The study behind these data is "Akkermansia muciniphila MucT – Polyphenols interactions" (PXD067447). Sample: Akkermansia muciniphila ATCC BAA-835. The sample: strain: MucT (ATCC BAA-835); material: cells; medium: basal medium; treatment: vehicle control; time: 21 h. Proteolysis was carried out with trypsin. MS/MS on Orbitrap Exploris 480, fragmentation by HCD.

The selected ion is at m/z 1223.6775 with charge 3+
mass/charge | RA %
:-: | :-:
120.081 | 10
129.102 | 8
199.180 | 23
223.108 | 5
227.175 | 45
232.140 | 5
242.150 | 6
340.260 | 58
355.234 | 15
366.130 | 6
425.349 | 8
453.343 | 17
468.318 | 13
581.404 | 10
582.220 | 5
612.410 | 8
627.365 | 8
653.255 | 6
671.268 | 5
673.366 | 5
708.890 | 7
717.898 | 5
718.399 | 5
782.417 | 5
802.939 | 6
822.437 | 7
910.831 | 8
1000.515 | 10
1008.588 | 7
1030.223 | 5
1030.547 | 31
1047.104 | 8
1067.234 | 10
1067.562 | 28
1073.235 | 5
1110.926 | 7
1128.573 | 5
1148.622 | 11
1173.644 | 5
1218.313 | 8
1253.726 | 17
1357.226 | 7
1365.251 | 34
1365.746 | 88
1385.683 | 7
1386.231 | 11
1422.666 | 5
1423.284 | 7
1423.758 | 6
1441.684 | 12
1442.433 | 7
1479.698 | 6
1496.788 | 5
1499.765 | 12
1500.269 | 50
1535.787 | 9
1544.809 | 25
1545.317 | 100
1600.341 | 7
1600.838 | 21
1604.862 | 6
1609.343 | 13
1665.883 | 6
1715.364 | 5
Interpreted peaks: 232.14 y2, 1047.10 y19 2+, 1365.25 y25 2+, 1544.81 y28 2+, 227.18 b2, 340.26 b3, 453.34 b4, 581.40 b5, 1600.34 y29-NH3 2+, 199.18 a2, 425.35 a4, 355.23 LIQ internal, 468.32 ILIQ internal, 120.08 imm(F), 1365.75 y25 2+ isotope, 1600.84 y29-NH3 2+ isotope
Best candidate: LILIQPFDPSTVHDIGRAINESKLNLNPLVEGR
Match confidence: weak
Observed mass: 3668.011 Da
Looks chimeric with: SYDSFAPMGPTFISADELGDGSGIPLELKVNGEVR, charge 3, m/z 1223.61; its peaks: 366.13 b3, 671.27 b6, 673.37 y6, 1253.73 y11